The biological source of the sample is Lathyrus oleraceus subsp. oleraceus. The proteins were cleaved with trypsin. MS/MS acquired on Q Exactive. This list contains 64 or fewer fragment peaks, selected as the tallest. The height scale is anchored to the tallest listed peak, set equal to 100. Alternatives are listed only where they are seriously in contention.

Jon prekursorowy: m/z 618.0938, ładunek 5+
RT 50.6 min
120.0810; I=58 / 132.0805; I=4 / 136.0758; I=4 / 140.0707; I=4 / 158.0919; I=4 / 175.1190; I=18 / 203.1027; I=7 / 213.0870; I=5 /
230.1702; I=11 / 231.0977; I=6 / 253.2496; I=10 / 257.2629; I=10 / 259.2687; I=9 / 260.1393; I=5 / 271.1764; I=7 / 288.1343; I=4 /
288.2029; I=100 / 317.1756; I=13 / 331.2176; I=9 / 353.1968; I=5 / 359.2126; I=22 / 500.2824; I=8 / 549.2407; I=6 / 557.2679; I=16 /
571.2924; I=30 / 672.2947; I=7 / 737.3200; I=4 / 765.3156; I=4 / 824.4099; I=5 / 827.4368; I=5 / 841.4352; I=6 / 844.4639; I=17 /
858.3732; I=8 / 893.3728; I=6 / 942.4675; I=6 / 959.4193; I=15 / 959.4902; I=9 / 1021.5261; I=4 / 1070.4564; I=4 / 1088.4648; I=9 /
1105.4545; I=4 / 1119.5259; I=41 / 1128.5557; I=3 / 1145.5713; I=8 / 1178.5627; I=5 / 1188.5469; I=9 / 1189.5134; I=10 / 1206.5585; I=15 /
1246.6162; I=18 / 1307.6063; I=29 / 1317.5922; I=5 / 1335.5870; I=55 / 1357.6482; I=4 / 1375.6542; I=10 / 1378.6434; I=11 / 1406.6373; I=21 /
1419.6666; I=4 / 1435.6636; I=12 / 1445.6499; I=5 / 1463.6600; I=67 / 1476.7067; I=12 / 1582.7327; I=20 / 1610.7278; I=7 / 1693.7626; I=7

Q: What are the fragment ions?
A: 288.2029 y2, 1463.6600 b11, 120.0810 imm F, 1119.5259 b7, 571.2924 b3, 359.2126 b1, 1406.6373 b10, 1582.7327 a12, 175.1190 y1, 1246.6162 y10, 844.4639 y7, 1206.5585 b8, 1476.7067 y12, 1435.6636 a11, 230.1702 intact tag, 1378.6434 a10, 1375.6542 y11, 959.4902 y8, 331.2176 a1, 1188.5469 b8-H2O, 500.2824 y4, 1145.5713 y9, 203.1027 internal TE-CO, 1693.7626 b13-H2O, 271.1764 y2-NH3, 1610.7278 b12, 841.4352 b5, 231.0977 internal TE, 942.4675 y8-NH3, 549.2407 internal DNRY, 1317.5922 b9-H2O, 1445.6499 b11-H2O, 213.0870 internal PD, 827.4368 y7-NH3, 1178.5627 a8, 824.4099 b5-NH3, 260.1393 internal TW-CO, 158.0919 y1-NH3, 288.1343 internal TW, 1357.6482 y11-H2O, 136.0758 imm Y

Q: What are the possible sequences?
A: {"[TMT6plex]-EPDNRYDSEAGFTETWDSTRPDLR": "99%"}